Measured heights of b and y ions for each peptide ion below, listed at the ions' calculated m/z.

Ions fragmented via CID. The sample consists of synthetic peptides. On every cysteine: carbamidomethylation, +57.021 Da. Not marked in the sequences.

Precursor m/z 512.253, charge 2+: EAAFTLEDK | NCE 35
[
147.113 : 5 "y1"
201.087 : 17 "b2"
252.637 : 1 "y4++"
262.140 : 93 "y2"
272.124 : 18 "b3"
376.695 : 37 "y6++"
391.182 : 183 "y3"
412.213 : 76 "y7++"
419.193 : 17 "b4"
447.732 : 2 "y8++"
504.266 : 277 "y4"
520.240 : 2 "b5"
605.314 : 1000 "y5"
633.324 : 3 "b6"
752.383 : 143 "y6"
762.367 : 10 "b7"
823.420 : 78 "y7"
877.394 : 4 "b8"
894.457 : 2 "y8"
]

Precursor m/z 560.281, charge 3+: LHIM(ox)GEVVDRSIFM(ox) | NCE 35
[
166.053 : 51 "y1"
251.150 : 9 "b2"
256.138 : 2 "b4++"
313.122 : 427 "y2"
335.173 : 6 "y5++"
349.171 : 29 "b6++"
364.234 : 6 "b3"
392.687 : 15 "y6++"
398.705 : 98 "b7++"
426.206 : 25 "y3"
442.221 : 156 "y7++"
448.239 : 83 "b8++"
491.755 : 48 "y8++"
505.752 : 27 "b9++"
511.270 : 17 "b4"
513.238 : 47 "y4"
568.291 : 3 "b5"
583.803 : 84 "b10++"
627.319 : 67 "b11++"
658.305 : 5 "y11++"
669.339 : 74 "y5"
683.861 : 944 "b12++"
697.334 : 84 "b6"
714.847 : 14 "y12++"
757.395 : 1000 "b13++"
783.376 : 7 "y13++"
784.366 : 198 "y6"
796.402 : 173 "b7"
883.434 : 98 "y7"
895.471 : 9 "b8"
982.503 : 10 "y8"
1010.498 : 2 "b9"
1366.715 : 1 "b12"
]

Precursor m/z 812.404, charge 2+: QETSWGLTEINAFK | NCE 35
[
258.108 : 29 "b2"
294.181 : 54 "y2"
359.156 : 30 "b3"
365.218 : 44 "y3"
446.188 : 20 "b4"
468.263 : 11 "y8++"
479.261 : 180 "y4"
589.814 : 34 "y10++"
592.345 : 150 "y5"
632.267 : 52 "b5"
633.330 : 42 "y11++"
683.854 : 32 "y12++"
689.289 : 19 "b6"
721.388 : 204 "y6"
748.375 : 10 "y13++"
802.373 : 39 "b7"
822.436 : 511 "y7"
903.421 : 21 "b8"
935.520 : 157 "y8"
992.541 : 1000 "y9"
1032.463 : 26 "b9"
1145.547 : 40 "b10"
1178.620 : 205 "y10"
1259.590 : 18 "b11"
1265.652 : 110 "y11"
1330.627 : 21 "b12"
1366.700 : 156 "y12"
1477.696 : 28 "b13"
1495.743 : 6 "y13"
]

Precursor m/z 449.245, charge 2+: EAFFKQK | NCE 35
[
147.113 : 131 "y1"
201.087 : 257 "b2"
275.171 : 281 "y2"
312.163 : 19 "b5++"
348.155 : 134 "b3"
349.205 : 1000 "y5++"
376.192 : 76 "b6++"
403.266 : 457 "y3"
495.224 : 48 "b4"
550.335 : 705 "y4"
623.319 : 56 "b5"
697.403 : 868 "y5"
751.377 : 341 "b6"
768.440 : 50 "y6"
]

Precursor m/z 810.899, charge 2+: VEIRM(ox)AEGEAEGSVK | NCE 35
[
229.118 : 2 "b2"
246.181 : 12 "y2"
333.213 : 15 "y3"
342.202 : 5 "b3"
360.182 : 1 "y7++"
388.693 : 1 "y8++"
390.235 : 102 "y4"
423.213 : 1 "b7++"
498.303 : 35 "b4"
516.245 : 15 "b9++"
519.277 : 40 "y5"
551.763 : 22 "b10++"
562.250 : 3 "y11++"
590.314 : 134 "y6"
616.285 : 31 "b11++"
640.301 : 27 "y12++"
644.796 : 25 "b12++"
645.339 : 25 "b5"
688.312 : 87 "b13++"
696.843 : 1000 "y13++"
716.376 : 30 "b6"
719.357 : 14 "y7"
737.846 : 18 "b14++"
761.364 : 51 "y14++"
776.378 : 154 "y8"
845.419 : 107 "b7"
902.440 : 16 "b8"
905.421 : 32 "y9"
976.458 : 29 "y10"
1031.483 : 139 "b9"
1102.520 : 66 "b10"
1123.494 : 32 "y11"
1231.562 : 141 "b11"
1279.595 : 2 "y12"
1288.584 : 24 "b12"
1375.616 : 52 "b13"
1392.679 : 7 "y13"
1474.684 : 87 "b14"
]

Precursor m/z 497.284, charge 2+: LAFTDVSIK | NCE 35
[
147.113 : 6 "y1"
185.128 : 215 "b2"
260.197 : 6 "y2"
281.166 : 1 "y5++"
332.197 : 46 "b3"
347.229 : 34 "y3"
405.224 : 288 "y7++"
433.245 : 38 "b4"
440.742 : 14 "y8++"
446.297 : 46 "y4"
548.271 : 27 "b5"
561.324 : 91 "y5"
647.340 : 17 "b6"
662.372 : 222 "y6"
734.372 : 8 "b7"
809.440 : 1000 "y7"
847.456 : 13 "b8"
880.477 : 89 "y8"
]

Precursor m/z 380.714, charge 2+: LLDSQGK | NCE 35
[
147.113 : 7 "y1"
204.134 : 8 "y2"
210.116 : 1 "y4++"
227.175 : 303 "b2"
324.172 : 12 "y6++"
332.193 : 7 "y3"
342.202 : 35 "b3"
419.225 : 44 "y4"
429.234 : 4 "b4"
534.252 : 1000 "y5"
557.293 : 6 "b5"
614.314 : 4 "b6"
647.336 : 85 "y6"
]

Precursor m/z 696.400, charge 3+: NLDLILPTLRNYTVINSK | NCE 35
[
228.134 : 62 "b2"
231.140 : 1 "y4++"
234.145 : 2 "y2"
331.198 : 3 "y6++"
343.161 : 58 "b3"
348.188 : 4 "y3"
456.245 : 82 "b4"
461.272 : 9 "y4"
547.801 : 12 "y9++"
560.340 : 8 "y5"
569.329 : 91 "b5"
575.353 : 10 "b10++"
604.343 : 10 "y10++"
632.375 : 9 "b11++"
654.867 : 15 "y11++"
661.388 : 26 "y6"
682.413 : 70 "b6"
703.394 : 77 "y12++"
713.906 : 8 "b12++"
759.936 : 246 "y13++"
764.430 : 8 "b13++"
779.466 : 5 "b7"
816.478 : 504 "y14++"
824.451 : 6 "y7"
870.506 : 4 "b15++"
873.020 : 256 "y15++"
880.514 : 5 "b8"
927.528 : 6 "b16++"
930.533 : 1000 "y16++"
938.494 : 10 "y8"
987.075 : 5 "y17++"
993.598 : 5 "b9"
1094.595 : 2 "y9"
1149.699 : 2 "b10"
1207.679 : 1 "y10"
1263.742 : 2 "b11"
1308.727 : 1 "y11"
1405.780 : 1 "y12"
1426.805 : 1 "b12"
1518.864 : 1 "y13"
]

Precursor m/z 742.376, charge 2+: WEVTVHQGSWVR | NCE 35
[
274.187 : 16 "y2"
316.129 : 182 "b2"
366.693 : 5 "y6++"
376.690 : 3 "b6++"
415.198 : 88 "b3"
435.222 : 85 "y7++"
460.267 : 29 "y3"
469.230 : 14 "b8++"
484.757 : 25 "y8++"
516.245 : 75 "b4"
535.281 : 98 "y9++"
547.299 : 66 "y4"
584.815 : 503 "y10++"
604.320 : 324 "y5"
615.314 : 54 "b5"
649.336 : 77 "y11++"
655.320 : 21 "b11++"
732.379 : 419 "y6"
752.373 : 80 "b6"
869.438 : 1000 "y7"
880.431 : 146 "b7"
937.453 : 31 "b8"
968.506 : 244 "y8"
1024.485 : 26 "b9"
1069.554 : 359 "y9"
1168.622 : 127 "y10"
1210.564 : 18 "b10"
1297.665 : 6 "y11"
1309.632 : 89 "b11"
]

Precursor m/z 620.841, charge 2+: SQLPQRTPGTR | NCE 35
[
175.119 : 82 "y1"
216.098 : 995 "b2"
266.148 : 42 "y5++"
276.167 : 86 "y2"
329.182 : 356 "b3"
333.188 : 35 "y3"
344.198 : 29 "y6++"
406.225 : 19 "b7++"
408.228 : 101 "y7++"
426.235 : 129 "b4"
430.241 : 1000 "y4"
454.751 : 55 "b8++"
456.754 : 629 "y8++"
483.262 : 174 "b9++"
513.296 : 468 "y9++"
531.289 : 627 "y5"
533.786 : 189 "b10++"
554.293 : 110 "b5"
577.325 : 443 "y10++"
687.390 : 48 "y6"
710.394 : 436 "b6"
811.442 : 592 "b7"
815.448 : 49 "y7"
908.495 : 65 "b8"
912.501 : 212 "y8"
965.516 : 225 "b9"
1025.585 : 28 "y9"
1066.564 : 626 "b10"
1153.644 : 5 "y10"
]

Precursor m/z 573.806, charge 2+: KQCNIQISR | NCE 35
[
175.119 : 39 "y1"
252.150 : 1 "y4++"
257.161 : 41 "b2"
262.151 : 193 "y2"
266.121 : 2 "b4++"
322.663 : 3 "b5++"
365.714 : 3 "y6++"
375.235 : 206 "y3"
417.191 : 27 "b3"
443.234 : 5 "b7++"
445.729 : 10 "y7++"
503.294 : 432 "y4"
509.759 : 401 "y8++"
531.234 : 24 "b4"
616.378 : 158 "y5"
644.318 : 67 "b5"
730.421 : 275 "y6"
772.377 : 46 "b6"
885.461 : 90 "b7"
890.451 : 1000 "y7"
972.493 : 55 "b8"
1018.510 : 707 "y8"
]

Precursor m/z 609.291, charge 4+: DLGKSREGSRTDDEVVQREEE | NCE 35
[
229.118 : 17 "b2"
277.103 : 2 "y2"
281.815 : 1 "b8+++"
286.140 : 3 "b3"
310.826 : 1 "b9+++"
329.188 : 9 "b6++"
345.656 : 6 "y5++"
362.860 : 1 "b10+++"
393.709 : 5 "b7++"
395.190 : 55 "y6++"
396.542 : 27 "b11+++"
406.146 : 1 "y3"
414.235 : 4 "b4"
422.220 : 1 "b8++"
434.885 : 132 "b12+++"
465.736 : 1 "b9++"
473.227 : 220 "b13+++"
501.267 : 13 "b5"
502.234 : 8 "y12+++"
509.246 : 6 "y8++"
516.241 : 174 "b14+++"
543.786 : 62 "b10++"
549.264 : 219 "b15+++"
562.247 : 71 "y4"
566.759 : 4 "y9++"
582.287 : 37 "b16+++"
593.266 : 5 "y15+++"
594.310 : 7 "b11++"
624.273 : 1 "y10++"
624.973 : 19 "b17+++"
651.823 : 21 "b12++"
657.368 : 6 "b6"
674.310 : 110 "y17+++"
674.797 : 110 "y11++"
677.007 : 63 "b18+++"
690.305 : 242 "y5"
709.337 : 104 "b13++"
717.009 : 92 "y18+++"
720.021 : 86 "b19+++"
736.016 : 1000 "y19+++"
752.847 : 7 "y12++"
763.035 : 188 "b20+++"
773.711 : 348 "y20+++"
773.858 : 348 "b14++"
786.410 : 2 "b7"
789.374 : 209 "y6"
796.363 : 3 "y13++"
823.392 : 468 "b15++"
843.432 : 1 "b8"
872.927 : 64 "b16++"
888.442 : 18 "y7"
889.395 : 23 "y15++"
930.464 : 1 "b9"
967.446 : 1 "y16++"
1015.006 : 1 "b18++"
1017.485 : 47 "y8"
1086.565 : 1 "b10"
1132.512 : 28 "y9"
1247.539 : 1 "y10"
]